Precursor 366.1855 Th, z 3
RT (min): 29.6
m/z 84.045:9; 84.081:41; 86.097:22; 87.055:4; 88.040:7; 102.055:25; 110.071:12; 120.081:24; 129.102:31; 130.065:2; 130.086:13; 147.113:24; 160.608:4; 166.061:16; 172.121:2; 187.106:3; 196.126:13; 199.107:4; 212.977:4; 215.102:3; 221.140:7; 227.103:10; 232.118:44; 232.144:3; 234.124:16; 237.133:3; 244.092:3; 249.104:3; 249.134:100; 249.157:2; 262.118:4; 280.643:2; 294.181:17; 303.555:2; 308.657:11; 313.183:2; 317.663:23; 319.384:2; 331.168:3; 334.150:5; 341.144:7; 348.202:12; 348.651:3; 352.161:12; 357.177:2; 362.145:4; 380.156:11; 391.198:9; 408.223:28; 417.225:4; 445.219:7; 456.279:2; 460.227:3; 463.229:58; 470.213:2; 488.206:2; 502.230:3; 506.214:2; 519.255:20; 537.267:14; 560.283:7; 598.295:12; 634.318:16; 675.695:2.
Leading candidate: IPHDPDFGAK
Confidence in the match: unlikely
Observed mass: 1095.535 Da
Interpreted peaks: b4 = 463.23, b4 2+ = 232.12, imm K-NH3 = 84.08, y1-H2O = 129.10, y1 = 147.11, imm F = 120.08, y6 2+ = 317.66, imm L/I = 86.10, y5-H2O = 519.26, y6 = 634.32, y5 = 537.27, y1-NH3 = 130.09, b3 = 348.20, imm H = 110.07, y6-H2O 2+ = 308.66, b5 = 560.28, imm D = 88.04, b4-H2O = 445.22, b5 2+ = 280.64

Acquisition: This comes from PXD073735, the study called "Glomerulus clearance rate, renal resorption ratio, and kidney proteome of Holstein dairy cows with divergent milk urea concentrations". organism=Bos taurus. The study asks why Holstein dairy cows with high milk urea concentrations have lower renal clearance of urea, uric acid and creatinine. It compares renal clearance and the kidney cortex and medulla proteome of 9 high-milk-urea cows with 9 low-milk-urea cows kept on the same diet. Conditions of this sample: strain: German Holstein; material: kidney cortex and medulla; medium: total mixed ration, 15% crude protein. Proteolysis was carried out with trypsin. Instrument: Q Exactive HF.